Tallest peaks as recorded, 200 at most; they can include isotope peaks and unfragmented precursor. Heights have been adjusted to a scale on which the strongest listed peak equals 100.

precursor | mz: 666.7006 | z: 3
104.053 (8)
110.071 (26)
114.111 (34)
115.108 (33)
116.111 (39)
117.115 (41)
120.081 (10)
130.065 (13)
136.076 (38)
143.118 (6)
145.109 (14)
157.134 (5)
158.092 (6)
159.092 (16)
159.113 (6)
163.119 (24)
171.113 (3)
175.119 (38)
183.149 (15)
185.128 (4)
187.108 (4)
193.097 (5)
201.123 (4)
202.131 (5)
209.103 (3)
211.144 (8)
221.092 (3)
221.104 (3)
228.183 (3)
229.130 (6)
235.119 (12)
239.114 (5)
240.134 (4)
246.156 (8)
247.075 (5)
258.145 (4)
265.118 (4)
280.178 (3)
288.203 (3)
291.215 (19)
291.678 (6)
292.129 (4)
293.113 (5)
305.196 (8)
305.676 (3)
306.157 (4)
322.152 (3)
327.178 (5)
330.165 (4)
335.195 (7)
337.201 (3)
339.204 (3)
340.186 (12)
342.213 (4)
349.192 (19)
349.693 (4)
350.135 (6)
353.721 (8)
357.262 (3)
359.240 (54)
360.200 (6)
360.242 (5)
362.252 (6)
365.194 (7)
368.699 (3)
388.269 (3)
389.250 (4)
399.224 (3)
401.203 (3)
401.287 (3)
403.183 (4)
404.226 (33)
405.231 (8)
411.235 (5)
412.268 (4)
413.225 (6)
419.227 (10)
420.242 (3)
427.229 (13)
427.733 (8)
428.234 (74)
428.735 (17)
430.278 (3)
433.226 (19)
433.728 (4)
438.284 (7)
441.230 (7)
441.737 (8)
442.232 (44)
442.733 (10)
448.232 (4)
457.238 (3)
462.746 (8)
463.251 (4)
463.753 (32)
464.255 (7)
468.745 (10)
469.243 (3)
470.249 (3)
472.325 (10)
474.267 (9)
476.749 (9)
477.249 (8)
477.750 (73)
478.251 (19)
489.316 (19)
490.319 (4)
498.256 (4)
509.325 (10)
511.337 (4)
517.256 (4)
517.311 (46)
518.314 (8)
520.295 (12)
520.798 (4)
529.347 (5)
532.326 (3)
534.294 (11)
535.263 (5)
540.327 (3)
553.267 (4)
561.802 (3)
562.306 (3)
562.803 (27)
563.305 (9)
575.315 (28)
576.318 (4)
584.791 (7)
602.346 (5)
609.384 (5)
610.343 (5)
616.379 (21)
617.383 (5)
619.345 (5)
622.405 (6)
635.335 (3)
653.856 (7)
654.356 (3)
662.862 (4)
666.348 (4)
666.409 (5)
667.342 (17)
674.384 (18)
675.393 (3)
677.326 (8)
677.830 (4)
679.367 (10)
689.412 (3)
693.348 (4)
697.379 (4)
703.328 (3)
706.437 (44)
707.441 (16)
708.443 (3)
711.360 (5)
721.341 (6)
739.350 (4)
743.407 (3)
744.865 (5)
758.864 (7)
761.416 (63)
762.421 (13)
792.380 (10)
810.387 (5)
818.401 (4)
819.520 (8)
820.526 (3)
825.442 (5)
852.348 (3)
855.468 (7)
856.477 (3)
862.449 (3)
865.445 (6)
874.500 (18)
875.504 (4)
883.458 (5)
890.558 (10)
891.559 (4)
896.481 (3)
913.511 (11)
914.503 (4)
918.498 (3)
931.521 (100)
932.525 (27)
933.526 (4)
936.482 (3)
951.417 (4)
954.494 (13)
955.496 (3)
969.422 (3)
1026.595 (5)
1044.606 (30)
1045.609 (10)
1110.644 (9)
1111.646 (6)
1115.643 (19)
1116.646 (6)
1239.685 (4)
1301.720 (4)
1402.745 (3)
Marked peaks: 175.12 = y1 | 288.20 = y2 | 532.33 = y4 | 931.52 = y8 | 1044.61 = y9 | 743.41 = y14 2+ | 610.34 = b4 | 305.68 = b4 2+ | 954.49 = b8 | 477.75 = b8 2+ | 534.29 = b9 2+ | 158.09 = y1-NH3 | 913.51 = y8-H2O | 914.50 = y8-NH3 | 1026.60 = y9-H2O | 936.48 = b8-H2O | 468.75 = b8-H2O 2+ | 240.13 = internal PAA | 120.08 = Imm-F | 145.11 = cleaved tag | 114.11 = reporter | 115.11 = reporter | 116.11 = reporter | 117.12 = reporter | 469.24 = b8-H2O 2+ 13C | 478.25 = b8 2+ 13C | 932.53 = y8 13C | 933.53 = y8 13C2 | 955.50 = b8 13C | 1045.61 = y9 13C
Likeliest peptide: [+144.1021]-RDPPAADSIISQAFPLR, 0.80; alternatively other, 0.20
Neutral mass: 1997.080 Da

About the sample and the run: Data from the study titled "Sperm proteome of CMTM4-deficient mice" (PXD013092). The sample under study is from Mus musculus. Experimental condition: material: sperm; itraq mix: Cmtm4 knockout and wild type. Cleavage enzyme: trypsin. Instrument = Q Exactive.